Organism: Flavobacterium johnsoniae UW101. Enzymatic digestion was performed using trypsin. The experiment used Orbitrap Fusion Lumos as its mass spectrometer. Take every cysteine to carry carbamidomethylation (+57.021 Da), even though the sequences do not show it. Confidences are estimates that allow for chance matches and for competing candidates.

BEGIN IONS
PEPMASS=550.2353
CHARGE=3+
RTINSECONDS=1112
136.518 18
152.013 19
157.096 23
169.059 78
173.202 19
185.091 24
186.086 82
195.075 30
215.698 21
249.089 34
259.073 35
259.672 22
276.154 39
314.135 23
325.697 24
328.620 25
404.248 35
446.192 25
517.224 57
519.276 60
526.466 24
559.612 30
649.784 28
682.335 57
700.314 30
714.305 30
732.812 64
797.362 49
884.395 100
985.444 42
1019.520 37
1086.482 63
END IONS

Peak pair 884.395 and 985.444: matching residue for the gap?
The residue matching the gap of 101.049 is threonine (T), residue mass 101.048.

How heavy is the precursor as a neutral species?
Mass (neutral) 1647.684 Da, computed as (m/z − 1.00728) × 3.

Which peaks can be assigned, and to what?
y2 +EK at 276.15, y3 +K at 404.25, y4 +D at 519.28, y5 +Y at 682.34, y6 +D at 797.36, y7 +S at 884.40, y8 +T at 985.44, y9 +T at 1086.48, b2 +GQ at 186.09, y11-18(2+) at 649.78, b2-17 at 169.06

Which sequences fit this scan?
GQM[+15.9949]ETTTSDYDKEK
Confidence: 0.99

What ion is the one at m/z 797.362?
The peak at m/z 797.362 is the ion y6, which here means the last 6 residues (DYDKEK), charge 1+.